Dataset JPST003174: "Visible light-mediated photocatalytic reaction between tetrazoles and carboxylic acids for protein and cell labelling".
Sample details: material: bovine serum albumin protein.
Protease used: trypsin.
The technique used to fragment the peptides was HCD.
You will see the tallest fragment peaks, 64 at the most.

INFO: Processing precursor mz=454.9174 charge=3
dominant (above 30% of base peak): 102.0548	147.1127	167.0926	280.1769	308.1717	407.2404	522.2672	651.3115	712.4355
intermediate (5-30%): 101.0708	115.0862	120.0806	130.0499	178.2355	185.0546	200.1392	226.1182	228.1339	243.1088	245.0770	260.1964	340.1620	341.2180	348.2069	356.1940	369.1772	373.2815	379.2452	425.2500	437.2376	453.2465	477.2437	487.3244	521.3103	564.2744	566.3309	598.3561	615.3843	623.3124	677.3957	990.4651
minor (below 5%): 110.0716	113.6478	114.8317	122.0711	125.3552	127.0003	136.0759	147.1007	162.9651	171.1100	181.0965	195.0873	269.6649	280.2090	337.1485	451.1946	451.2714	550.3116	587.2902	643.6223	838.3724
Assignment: (cam)-HLVDEPQNLIK
ID confidence: toss-up, 60%
Other contenders: H(cam)LVDEPQNLIK [long shot, 30%]
The site of the modification is ambiguous.
Protein: Albumin (ALB, P02769) | Species: Bos taurus | Precursor neutral mass: 1361.730 Da
What each peak is under the best match:
- 167.0926: a1
- 308.1717: b2
- 522.2672: b4
- 102.0548: imm. E
- 280.1769: a2
- 147.1127: y1
- 712.4355: y6
- 651.3115: b5
- 407.2404: b3
- 487.3244: y4
- 598.3561: y5-NH3
- 453.2465: internal-PQNL
- 340.1620: internal-PQN
- 260.1964: y2
- 226.1182: internal-PQ
- 615.3843: y5
- 228.1339: internal-NL
- 245.0770: internal-DE
- 243.1088: internal-QN
- 379.2452: a3
- 356.1940: internal-QNL
- 101.0708: imm. Q
- 341.2180: internal-NLI
- 373.2815: y3
- 200.1392: internal-NL-CO
- 566.3309: internal-PQNLI
- 623.3124: a5
- 348.2069: y6-NH3++
- 990.4651: b8
- 195.0873: b1
- 110.0716: imm. H